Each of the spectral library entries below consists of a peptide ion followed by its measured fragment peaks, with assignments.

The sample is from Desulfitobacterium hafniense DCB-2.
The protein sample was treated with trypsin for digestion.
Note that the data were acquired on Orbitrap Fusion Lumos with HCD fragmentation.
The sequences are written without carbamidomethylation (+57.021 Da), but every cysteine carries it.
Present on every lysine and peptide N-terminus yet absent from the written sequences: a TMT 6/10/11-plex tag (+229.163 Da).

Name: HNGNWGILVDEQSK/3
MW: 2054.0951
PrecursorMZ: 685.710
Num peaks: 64
110.072 8 H immonium
146.061 4
159.092 28 W immonium
178.252 17
185.165 11 int LV-CO
213.161 6 int LV
215.103 5 int VD
217.083 6 int DE-CO
230.171 50 tag ion
244.109 4 int WG
245.078 7 int DE
269.652 8 b3++
287.182 5 y3-H2O++
304.163 6
312.676 5
326.673 14 b4++
339.236 6 a1
367.231 20 b1
376.278 41 y1
388.197 22
389.695 10
396.711 4
397.204 5
397.704 5
402.195 8
405.716 19
413.291 6
414.294 6
419.714 13 b5++
425.714 5
439.711 91 b6-NH3++
448.225 100 b6++
458.284 5
463.310 65 y2
481.274 10 b2
490.770 13
504.766 11 b7++
538.297 8 b3
555.323 6
572.327 6 y8-NH3++
574.343 12 y3-NH3
575.374 4
591.369 33 y3
624.345 6 a4
652.340 50 b4
658.375 9
702.402 14 y4-H2O
720.412 28 y4
749.357 6
766.383 29
810.425 10 a5
817.428 6 y5-H2O
818.418 6 y5-NH3
835.440 64 y5
838.419 13 b5
867.446 7 a6
878.415 13 b6-NH3
895.441 85 b6
934.509 30 y6
963.503 6
980.531 16 a7
1008.525 32 b7
1047.593 16 y7
1121.609 6 b8
How sure: 99%

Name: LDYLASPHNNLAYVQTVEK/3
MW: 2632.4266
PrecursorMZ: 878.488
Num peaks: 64
110.072 15 H immonium
136.077 8 Y immonium
166.062 6
207.125 27 int PH-CO
228.136 6 int NL
229.095 10 int NN
230.172 57 tag ion
235.121 29 int PH
252.111 10 int HN
304.143 4
311.174 5
315.262 8 a1
342.180 8 int NNL
343.257 11 b1
349.165 14 int PHN
366.155 7 int HNN
367.721 6
376.279 51 y1
403.240 7
437.751 10
446.182 5
446.756 5
458.285 64 b2
463.209 11 int PHNN
487.312 5 y2-H2O
505.323 47 y2
549.815 18
563.813 38 b8++
572.326 4
576.293 7 int PHNNL
593.355 9 a3
598.325 5
604.392 29 y3
606.837 12
620.344 5
620.835 42 b9++
621.347 71 b3
655.347 12
663.859 22
668.851 5 b10-H2O++
669.345 16 b10-NH3++
677.857 56 b10++
705.440 41 y4
711.889 13
720.402 11
725.888 9 b11-NH3++
734.398 14 b11++
734.435 59 b4
734.901 19 b11++ isotope
761.406 8 b12-NH3++
769.918 14 b12++
777.477 6 a5
805.472 74 b5
815.489 9 y5-H2O
816.475 15 y5-NH3
833.500 31 y5
864.510 16 a6
874.494 48 b6-H2O
892.505 100 b6
932.569 26 y6
989.559 4 b7
1095.633 20 y7
1126.619 5 b8
1166.670 17 y8
How sure: 99%

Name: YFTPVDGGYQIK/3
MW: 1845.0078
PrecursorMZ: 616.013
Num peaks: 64
101.071 5 Q immonium
110.072 8
120.081 6 F immonium
136.076 93 Y immonium
169.134 10 int PV-CO
175.120 4
178.253 41
178.258 4
181.098 4
193.098 6
197.129 19 int PV
197.135 4
230.078 5 int DGG
230.171 50 tag ion
245.182 7 y2++
292.130 4 int YQ
300.209 11
301.207 4
312.156 16 int PVD
331.219 16
346.705 4
365.241 7 a1
376.277 100 y1
388.240 6
393.235 25 b1
404.271 5
414.257 4
432.267 33
485.295 11
489.362 67 y2
501.324 6
512.309 7 a2
540.305 35 b2
544.331 4
548.275 5
557.748 4
563.691 4
572.326 6
572.361 5
588.358 98
597.325 9
597.361 5
598.342 7
599.410 4 y3-H2O
600.394 26 y3-NH3
613.356 7 a3
613.805 4
620.348 5
623.341 27 b3-H2O
641.352 68 b3
656.848 5
710.441 4
767.604 4
790.444 5
809.475 8 a5
837.474 10 b5
894.526 5 y6
952.500 15 b6
1009.534 7
1049.534 5
1066.543 28 b8
1182.569 4
1211.963 5
1229.603 6 b9
How sure: 99%